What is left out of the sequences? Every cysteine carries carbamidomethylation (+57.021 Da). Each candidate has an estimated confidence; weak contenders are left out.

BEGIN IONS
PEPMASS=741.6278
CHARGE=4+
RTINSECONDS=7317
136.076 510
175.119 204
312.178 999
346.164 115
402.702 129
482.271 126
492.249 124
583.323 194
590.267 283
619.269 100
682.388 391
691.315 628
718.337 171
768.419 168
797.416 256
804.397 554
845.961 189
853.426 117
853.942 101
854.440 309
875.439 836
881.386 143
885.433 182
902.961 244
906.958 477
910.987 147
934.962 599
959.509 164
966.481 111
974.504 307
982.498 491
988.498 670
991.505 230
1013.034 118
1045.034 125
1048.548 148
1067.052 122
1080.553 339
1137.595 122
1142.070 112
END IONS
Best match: ERPVTVN(+0.98)GQIVSRPMM(+15.99)YLALTYDHR
Estimated confidence: uncertain, 55%
Runners-up: ERPVTVN(+0.98)GQIVSRPM(+15.99)MYLALTYDHR (uncertain, 40%)
The peaks do not settle the modification site.
Protein: Dihydrolipoyllysine-residue succinyltransferase component of 2-oxoglutarate dehydrogenase complex, mitochondrial (KGD2, P19262); Precursor neutral mass: 2962.482 Da
Peak labels for the leading candidate:
y1: 175.12
y2: 312.18
y4: 590.27
y5: 691.32
y5++: 346.16
y6: 804.40
y6++: 402.70
y7: 875.44
y14++: 885.43
y15++: 934.96
y16++: 991.51
b4: 482.27
b5: 583.32
b6: 682.39
b7: 797.42
b8: 854.44
b9: 982.50
b16++: 906.96
b17++: 988.50
b18++: 1045.03
b19++: 1080.55
y14-CH4SO++: 853.43
y15-CH4SO++: 902.96
y16-CH4SO++: 959.51
imm. Y: 136.08

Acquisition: Biological source: Saccharomyces cerevisiae. Experimental condition: material: mitochondria. The enzyme used for digestion was trypsin. Analysis was carried out on Orbitrap Exploris 480.